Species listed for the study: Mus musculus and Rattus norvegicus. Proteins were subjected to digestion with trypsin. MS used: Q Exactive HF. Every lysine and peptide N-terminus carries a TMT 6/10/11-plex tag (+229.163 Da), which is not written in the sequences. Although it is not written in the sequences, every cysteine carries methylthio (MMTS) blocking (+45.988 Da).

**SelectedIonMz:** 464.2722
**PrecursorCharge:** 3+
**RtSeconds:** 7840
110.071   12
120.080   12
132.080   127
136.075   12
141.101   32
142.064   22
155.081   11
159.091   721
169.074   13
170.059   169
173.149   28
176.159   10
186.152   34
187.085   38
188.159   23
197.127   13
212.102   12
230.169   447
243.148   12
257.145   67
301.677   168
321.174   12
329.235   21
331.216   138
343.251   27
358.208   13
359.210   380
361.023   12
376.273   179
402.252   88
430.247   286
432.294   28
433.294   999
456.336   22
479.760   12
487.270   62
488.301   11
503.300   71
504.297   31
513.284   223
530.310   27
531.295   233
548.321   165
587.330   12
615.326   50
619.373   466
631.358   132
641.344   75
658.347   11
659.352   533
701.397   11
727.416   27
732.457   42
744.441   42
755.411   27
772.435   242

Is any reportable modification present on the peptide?
Nope.

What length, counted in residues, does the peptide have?
Peptide length = 8 residues.

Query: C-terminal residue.
K, that is, lysine.

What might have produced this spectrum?
EATQLWGK
Probability: 99%

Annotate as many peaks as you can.
* 159.091 = immonium W
* 230.169 = cleaved tag
* 301.677 = y3-17^2
* 331.216 = a1
* 359.210 = b1
* 376.273 = y1
* 402.252 = a2
* 430.247 = b2
* 433.294 = y2
* 503.300 = a3
* 513.284 = b3-18
* 531.295 = b3
* 619.373 = y3
* 631.358 = a4
* 641.344 = b4-18
* 659.352 = b4
* 732.457 = y4
* 744.441 = a5
* 755.411 = b5-17
* 772.435 = b5

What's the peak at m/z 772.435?
Peak at m/z 772.435, assigned b5: the first 5 residues (EATQL), charge 1+.